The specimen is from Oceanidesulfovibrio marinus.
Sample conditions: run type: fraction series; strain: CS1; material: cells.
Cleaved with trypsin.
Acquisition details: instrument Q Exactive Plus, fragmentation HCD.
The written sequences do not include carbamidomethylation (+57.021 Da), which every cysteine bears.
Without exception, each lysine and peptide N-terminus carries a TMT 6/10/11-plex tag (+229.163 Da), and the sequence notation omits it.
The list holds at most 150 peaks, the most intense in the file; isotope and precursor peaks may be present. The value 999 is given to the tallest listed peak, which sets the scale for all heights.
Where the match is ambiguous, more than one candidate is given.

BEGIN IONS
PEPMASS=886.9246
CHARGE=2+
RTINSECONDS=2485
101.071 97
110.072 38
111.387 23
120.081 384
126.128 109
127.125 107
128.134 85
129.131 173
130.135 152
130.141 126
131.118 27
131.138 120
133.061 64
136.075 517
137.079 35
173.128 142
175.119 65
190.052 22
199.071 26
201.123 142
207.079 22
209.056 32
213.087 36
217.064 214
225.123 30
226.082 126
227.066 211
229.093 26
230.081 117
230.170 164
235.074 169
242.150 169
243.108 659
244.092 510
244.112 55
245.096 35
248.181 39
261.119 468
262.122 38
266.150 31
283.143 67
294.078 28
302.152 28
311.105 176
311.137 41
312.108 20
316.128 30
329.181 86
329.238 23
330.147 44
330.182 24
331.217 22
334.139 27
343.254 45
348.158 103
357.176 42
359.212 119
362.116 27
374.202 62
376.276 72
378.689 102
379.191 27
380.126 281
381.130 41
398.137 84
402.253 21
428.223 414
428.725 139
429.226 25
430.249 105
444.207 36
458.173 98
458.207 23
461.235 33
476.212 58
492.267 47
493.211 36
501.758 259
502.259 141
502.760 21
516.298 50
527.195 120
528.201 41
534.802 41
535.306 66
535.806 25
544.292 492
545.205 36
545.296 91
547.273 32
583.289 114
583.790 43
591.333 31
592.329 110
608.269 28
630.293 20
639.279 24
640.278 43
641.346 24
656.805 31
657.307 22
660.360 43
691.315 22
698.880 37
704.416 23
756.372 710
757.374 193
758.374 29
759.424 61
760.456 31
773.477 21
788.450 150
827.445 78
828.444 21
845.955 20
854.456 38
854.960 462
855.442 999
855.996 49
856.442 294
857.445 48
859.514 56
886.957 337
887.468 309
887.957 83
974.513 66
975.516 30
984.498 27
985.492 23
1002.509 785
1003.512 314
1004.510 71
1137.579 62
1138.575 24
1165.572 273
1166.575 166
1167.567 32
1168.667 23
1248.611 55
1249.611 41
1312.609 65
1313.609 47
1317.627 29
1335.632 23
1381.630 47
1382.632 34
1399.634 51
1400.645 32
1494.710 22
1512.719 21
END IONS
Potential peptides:
1. EANPDVFYM[Oxidation]SLQN, secure
Chemical formula: C75[13C]4H118N17[15N]O26S
Calculated mass: 1771.8290 Da
Intensity explained: 70%
Source protein: Branched-chain amino acid ABC transporter substrate-binding protein (DQK91_04950, A0A6P1ZNW6)
Species: Oceanidesulfovibrio marinus
Neutral mass: 1771.835 Da
Termini: one end was not made by the enzyme
Residues whose order the peaks leave open: none
Annotated peaks:
133.061 y1
261.119 y2
374.202 y3
461.235 y4
608.269 y5
359.212 b1
430.249 b2
544.292 b3
641.346 b4
756.372 b5
855.442 b6
1002.509 b7
1165.572 b8
1312.609 b9
1399.634 b10
1512.719 b11
243.108 y2-H2O
244.092 y2-NH3
357.176 y3-NH3
444.207 y4-NH3
984.498 b7-H2O
1248.611 b9-CH4SO
1335.632 b10-CH4SO
1381.630 b10-H2O
1494.710 b11-H2O
331.217 a1
402.253 a2
516.298 a3
827.445 a6
974.513 a7
1137.579 a8
173.128 int SL-CO
201.123 int SL
207.079 int M[Oxidation]S-CO
213.087 int PD
217.064 int M[Oxidation]S-H2O
235.074 int M[Oxidation]S
242.150 int LQ
283.143 int FY-CO
311.105 int YM[Oxidation]
311.137 int FY
329.181 int SLQ
330.147 int M[Oxidation]SL-H2O
348.158 int M[Oxidation]SL
380.126 int YM[Oxidation]S-H2O
398.137 int YM[Oxidation]S
458.173 int FYM[Oxidation]
545.205 int FYM[Oxidation]S
101.071 immonium Q
120.081 immonium F
136.075 immonium Y
230.170 tag ion
126.128 tag reporter
127.125 tag reporter
128.134 tag reporter
129.131 tag reporter
130.135 tag reporter
130.141 tag reporter
131.138 tag reporter
137.079 immonium Y M+1
244.112 y2-H2O M+1
245.096 y2-NH3 M+1
262.122 y2 M+1
312.108 int YM[Oxidation] M+1
330.182 int SLQ M+1
381.130 int YM[Oxidation]S-H2O M+1
545.296 b3 M+1
757.374 b5 M+1
758.374 b5 M+2
828.444 a6 M+1
856.442 b6 M+1
857.445 b6 M+2
975.516 a7 M+1
985.492 b7-H2O M+1
1003.512 b7 M+1
1004.510 b7 M+2
1138.575 a8 M+1
1166.575 b8 M+1
1249.611 b9-CH4SO M+1
1313.609 b9 M+1
1382.632 b10-H2O M+1
1400.645 b10 M+1